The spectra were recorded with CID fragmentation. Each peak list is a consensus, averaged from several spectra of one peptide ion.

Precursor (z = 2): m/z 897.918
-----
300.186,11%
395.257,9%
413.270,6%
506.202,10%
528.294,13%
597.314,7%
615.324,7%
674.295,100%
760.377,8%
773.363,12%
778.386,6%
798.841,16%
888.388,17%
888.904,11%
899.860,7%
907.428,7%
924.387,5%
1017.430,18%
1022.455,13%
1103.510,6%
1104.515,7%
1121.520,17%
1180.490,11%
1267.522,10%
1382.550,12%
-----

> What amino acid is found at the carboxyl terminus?
Lysine (K).

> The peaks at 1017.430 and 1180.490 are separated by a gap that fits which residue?
The separation is 163.060, consistent with tyrosine (Y) at residue mass 163.063.

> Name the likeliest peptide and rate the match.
{"VVTIDSYEDVPAN(+0.98)DEK": "very strong"}

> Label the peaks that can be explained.
506.202 (y4), 674.295 (y6), 773.363 (y7), 888.388 (y8), 1017.430 (y9), 1180.490 (y10), 1267.522 (y11), 1382.550 (y12), 798.841 (y14^2), 300.186 (b3), 413.270 (b4), 528.294 (b5), 615.324 (b6), 778.386 (b7), 907.428 (b8), 1022.455 (b9), 1121.520 (b10), 395.257 (b4-H2O), 597.314 (b6-H2O), 760.377 (b7-H2O), 1103.510 (b10-H2O), 888.904 (prec-H2O^2), 1104.515 (b10-H2O M+1)

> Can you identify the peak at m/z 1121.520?
m/z 1121.520: b10, the first 10 residues (VVTIDSYEDV), charge 1+.

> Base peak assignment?
m/z: 674.295 | Ion: y6 | Description: the last 6 residues (PANDEK), charge 1+